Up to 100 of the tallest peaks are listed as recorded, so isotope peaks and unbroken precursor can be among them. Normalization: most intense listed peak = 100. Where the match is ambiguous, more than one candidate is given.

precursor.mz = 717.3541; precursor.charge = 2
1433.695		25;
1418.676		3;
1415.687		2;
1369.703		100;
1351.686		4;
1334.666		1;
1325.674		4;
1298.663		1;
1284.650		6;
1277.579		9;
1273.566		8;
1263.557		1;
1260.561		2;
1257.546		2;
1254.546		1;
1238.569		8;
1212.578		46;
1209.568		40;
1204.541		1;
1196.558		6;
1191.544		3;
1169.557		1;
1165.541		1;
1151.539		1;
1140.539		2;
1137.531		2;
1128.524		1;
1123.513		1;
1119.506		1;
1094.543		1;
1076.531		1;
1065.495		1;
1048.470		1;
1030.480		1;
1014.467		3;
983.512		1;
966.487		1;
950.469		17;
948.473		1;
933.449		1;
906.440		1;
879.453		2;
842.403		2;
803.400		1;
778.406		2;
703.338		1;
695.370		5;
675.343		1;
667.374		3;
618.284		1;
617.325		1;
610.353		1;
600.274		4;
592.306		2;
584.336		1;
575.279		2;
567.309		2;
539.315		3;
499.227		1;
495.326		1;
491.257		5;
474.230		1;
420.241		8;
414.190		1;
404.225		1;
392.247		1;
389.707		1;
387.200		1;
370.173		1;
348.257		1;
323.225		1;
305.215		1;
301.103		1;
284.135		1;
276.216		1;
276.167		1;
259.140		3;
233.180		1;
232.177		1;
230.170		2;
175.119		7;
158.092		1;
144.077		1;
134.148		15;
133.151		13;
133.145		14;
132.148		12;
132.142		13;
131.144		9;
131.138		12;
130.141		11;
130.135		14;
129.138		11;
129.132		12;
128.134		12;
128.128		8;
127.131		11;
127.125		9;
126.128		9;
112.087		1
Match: [TMTpro]-DFQM[Oxidation]TSQTR
How sure: fairly high, 90%
Close rivals: -
Elemental formula: C53[13C]7H97N15[15N]2O21S
Calculated mass: 1432.6941 Da
Mass error: -0.3 ppm
Explained intensity: 52%
Protein: Myomesin-3 (MYOM3, A0A9F2N3M7)
Protein positions: 21-29
Order taken from the database: none
Fragment assignments: 1433.695 [precursor] | 950.469 [y8-CH4SO] | 134.148 [tag reporter] | 133.145 [tag reporter] | 130.135 [tag reporter] | 133.151 [tag reporter] | 132.142 [tag reporter] | 132.148 [tag reporter] | 131.138 [tag reporter] | 128.134 [tag reporter] | 129.132 [tag reporter] | 130.141 [tag reporter] | 127.131 [tag reporter] | 129.138 [tag reporter] | 131.144 [tag reporter] | 126.128 [tag reporter] | 127.125 [tag reporter] | 128.128 [tag reporter] | 420.241 [b1] | 175.119 [y1] | 695.370 [b3] | 491.257 [y4] | 539.315 [a2] | 259.140 [y2-NH3] | 667.374 [a3] | 1014.467 [y8] | 592.306 [y5] | 1140.539 [b7-H2O] | 778.406 [b4-CH4SO] | 567.309 [b2] | 842.403 [b4] | 575.279 [y5-NH3] | 879.453 [b5-CH4SO] | 158.092 [y1-NH3] | 803.400 [y7-CH4SO] | 675.343 [y6-CH4SO] | 1094.543 [b7-CH4SO] | 305.215 [intact tag] | 404.225 [y3] | 392.247 [a1] | 276.167 [y2] | 966.487 [b6-CH4SO] | 112.087 [immonium R-NH3] | 474.230 [y4-NH3] | 387.200 [y3-NH3] | 370.173 [y6²⁺] | 499.227 [y8-NH3²⁺] | 1030.480 [b6]

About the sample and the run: Organism: Python bivittatus. Conditions of this sample: material: heart ventricle tissue; mixed: pooled feeding timepoints (TMT multiplex). The protease here was trypsin. Acquired on Q Exactive HF-X. Fragments with a clear isotope pattern were recalculated as singly charged ions.